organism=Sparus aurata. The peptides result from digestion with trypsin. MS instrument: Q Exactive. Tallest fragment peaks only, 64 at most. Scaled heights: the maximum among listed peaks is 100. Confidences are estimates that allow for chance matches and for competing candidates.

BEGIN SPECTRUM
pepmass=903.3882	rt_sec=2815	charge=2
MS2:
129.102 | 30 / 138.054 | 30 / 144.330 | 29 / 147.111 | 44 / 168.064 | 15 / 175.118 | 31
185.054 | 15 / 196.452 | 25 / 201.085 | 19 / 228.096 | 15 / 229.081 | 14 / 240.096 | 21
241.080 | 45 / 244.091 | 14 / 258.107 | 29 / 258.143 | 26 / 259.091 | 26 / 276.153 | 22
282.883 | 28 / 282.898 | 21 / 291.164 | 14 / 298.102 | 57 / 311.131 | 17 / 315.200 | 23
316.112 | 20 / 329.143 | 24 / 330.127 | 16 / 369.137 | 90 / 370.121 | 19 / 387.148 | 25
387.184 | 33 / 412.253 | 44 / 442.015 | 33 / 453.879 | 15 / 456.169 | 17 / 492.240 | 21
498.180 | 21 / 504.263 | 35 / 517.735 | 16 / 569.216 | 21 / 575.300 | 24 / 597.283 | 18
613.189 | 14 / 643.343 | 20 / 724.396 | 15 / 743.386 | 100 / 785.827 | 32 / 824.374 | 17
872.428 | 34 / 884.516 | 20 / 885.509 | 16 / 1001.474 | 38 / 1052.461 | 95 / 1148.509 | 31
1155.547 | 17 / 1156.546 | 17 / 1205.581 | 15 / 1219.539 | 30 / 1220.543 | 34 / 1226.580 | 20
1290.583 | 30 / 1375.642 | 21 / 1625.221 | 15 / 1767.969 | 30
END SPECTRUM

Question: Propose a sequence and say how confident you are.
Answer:
1. EEEQAAM[Oxidation]EEPAAVEEK (90%)
2. EEQEAAM[Oxidation]EEPAAVEEK (5%)

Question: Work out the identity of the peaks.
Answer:
743.39 → y7+
369.14 → EEQ-H2O internal
241.08 → b2-H2O+
147.11 → y1+
1001.47 → y9+
504.26 → y4+
872.43 → y8+
1220.54 → y11+ 13C
387.18 → y3-H2O+
1148.51 → y10+
1219.54 → y11+
129.10 → y1-H2O+
1290.58 → y12+
258.14 → y2-H2O+
259.09 → b2+
387.15 → EEQ internal
329.14 → EQA internal
575.30 → y5+
276.15 → y2+
498.18 → b4-H2O+
569.22 → b5-H2O+
492.24 → y9-H2O++
1226.58 → y12-CH4SO+
370.12 → b3-H2O+
597.28 → PAAVEE internal
311.13 → EQA-H2O internal
1156.55 → y11-CH4SO+ 13C
1155.55 → y11-CH4SO+

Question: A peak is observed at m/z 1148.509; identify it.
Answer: The m/z 1148.509 peak is y10+, meaning the last 10 residues (MEEPAAVEEK), charge 1+.